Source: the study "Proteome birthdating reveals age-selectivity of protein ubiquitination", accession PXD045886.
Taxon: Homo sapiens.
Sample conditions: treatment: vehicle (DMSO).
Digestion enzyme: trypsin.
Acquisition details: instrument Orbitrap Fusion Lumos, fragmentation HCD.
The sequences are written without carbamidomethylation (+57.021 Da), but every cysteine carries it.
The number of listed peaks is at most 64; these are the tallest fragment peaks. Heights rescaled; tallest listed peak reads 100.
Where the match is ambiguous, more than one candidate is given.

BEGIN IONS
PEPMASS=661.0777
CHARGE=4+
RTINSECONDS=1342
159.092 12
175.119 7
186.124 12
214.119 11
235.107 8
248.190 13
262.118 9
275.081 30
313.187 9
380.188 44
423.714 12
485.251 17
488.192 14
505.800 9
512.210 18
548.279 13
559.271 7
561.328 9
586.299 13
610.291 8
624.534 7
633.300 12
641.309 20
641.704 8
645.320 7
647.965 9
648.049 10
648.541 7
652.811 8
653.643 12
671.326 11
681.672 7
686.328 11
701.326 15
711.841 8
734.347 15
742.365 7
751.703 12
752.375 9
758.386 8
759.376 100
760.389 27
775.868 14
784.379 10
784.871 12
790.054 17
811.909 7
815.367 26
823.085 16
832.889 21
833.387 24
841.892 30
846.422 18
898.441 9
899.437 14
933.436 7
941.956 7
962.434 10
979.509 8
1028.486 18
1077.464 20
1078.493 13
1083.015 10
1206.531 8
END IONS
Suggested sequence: FNGGGHINHSIFWTNLSPNGGGEPK[Label:2H(4)] - 0.90
Error: +1.7 ppm | Explained intensity: 29% | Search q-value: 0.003 | Protein's organism: Homo sapiens
Labelled peaks: y2 = 248.190, y9 = 846.422, y9^2+ = 423.714, b2 = 262.118, b12^2+ = 641.309, b13^2+ = 734.347, b14^2+ = 784.871, b15^2+ = 841.892, b16^2+ = 898.441, b17^2+ = 941.956, y8-NH3 = 742.365, b14-H2O^2+ = 775.868, b15-H2O^2+ = 832.889, b15-NH3^2+ = 833.387, b17-NH3^2+ = 933.436, internal HSIF = 485.251, internal PNGGGE = 512.210, immonium W = 159.092